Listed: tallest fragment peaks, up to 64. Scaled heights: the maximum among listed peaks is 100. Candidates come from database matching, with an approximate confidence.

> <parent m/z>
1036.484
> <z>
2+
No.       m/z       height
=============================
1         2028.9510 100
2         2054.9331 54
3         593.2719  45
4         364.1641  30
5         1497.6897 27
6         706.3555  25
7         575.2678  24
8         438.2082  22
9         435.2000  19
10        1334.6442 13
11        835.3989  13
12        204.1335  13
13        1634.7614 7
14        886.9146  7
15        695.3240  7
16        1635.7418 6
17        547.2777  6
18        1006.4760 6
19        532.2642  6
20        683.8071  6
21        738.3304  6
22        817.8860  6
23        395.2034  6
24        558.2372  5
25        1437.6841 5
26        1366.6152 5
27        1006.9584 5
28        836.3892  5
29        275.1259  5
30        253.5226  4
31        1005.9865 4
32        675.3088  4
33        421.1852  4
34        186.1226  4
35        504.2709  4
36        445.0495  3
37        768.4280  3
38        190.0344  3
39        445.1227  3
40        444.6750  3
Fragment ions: y2 at 204.1335, y3 at 364.1641, y4 at 435.2000, y6 at 593.2719, y7 at 706.3555, y8 at 835.3989, y13 at 1334.6442, y14 at 1497.6897, y15 at 1634.7614, y15(2+) at 817.8860, b4 at 438.2082, b5 at 575.2678, b6 at 738.3304, b12 at 1366.6152, b12(2+) at 683.8071, y2-H2O at 186.1226, int(HH) at 275.1259
Call: (carb)-TGVHHYTGNNIELGTAC(cam)GK, possible
Precursor neutral mass: 2070.953 Da

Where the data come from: Species sampled: Nematostella vectensis. The proteins had been digested by trypsin. Spectra from Q Exactive. Charge deconvolution was applied to those fragments whose charge was readable.